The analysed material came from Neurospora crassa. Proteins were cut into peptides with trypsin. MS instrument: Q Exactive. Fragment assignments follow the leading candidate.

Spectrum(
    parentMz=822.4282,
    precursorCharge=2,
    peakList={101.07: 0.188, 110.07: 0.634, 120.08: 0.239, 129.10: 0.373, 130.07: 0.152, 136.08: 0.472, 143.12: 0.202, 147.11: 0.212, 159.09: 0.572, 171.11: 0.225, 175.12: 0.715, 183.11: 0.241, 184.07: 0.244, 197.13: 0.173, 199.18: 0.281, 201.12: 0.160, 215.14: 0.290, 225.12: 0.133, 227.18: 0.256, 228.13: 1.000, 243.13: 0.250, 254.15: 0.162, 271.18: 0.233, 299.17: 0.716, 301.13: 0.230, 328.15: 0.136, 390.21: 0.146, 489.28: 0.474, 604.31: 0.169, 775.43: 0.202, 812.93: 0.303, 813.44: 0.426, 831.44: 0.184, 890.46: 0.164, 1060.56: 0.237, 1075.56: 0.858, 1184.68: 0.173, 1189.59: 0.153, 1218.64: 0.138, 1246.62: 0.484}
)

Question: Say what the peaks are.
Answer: y1 +R 175.12, y3 +TN 390.21, y4 +V 489.28, y5 +D 604.31, y7 +NL 831.44, y9 +PF 1075.56, y10 +N 1189.59, y11 +G 1246.62, b3 +GAV 228.13, b4 +A 299.17, b9 813.44, a2 101.07, a4 271.18, int AV-CO 143.12, int AV 171.11, int VT-H2O 183.11, int VT 201.12, imm(F) 120.08

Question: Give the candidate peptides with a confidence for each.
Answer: GAVAVGNPFNLDVTNR, probability 0.99

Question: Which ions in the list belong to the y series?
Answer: y1, y3, y4, y5, y7, y9, y10 and y11.

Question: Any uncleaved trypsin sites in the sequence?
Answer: None present.

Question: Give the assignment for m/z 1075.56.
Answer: m/z 1075.56 is identified as y9, representing the last 9 residues (PFNLDVTNR), charge 1+.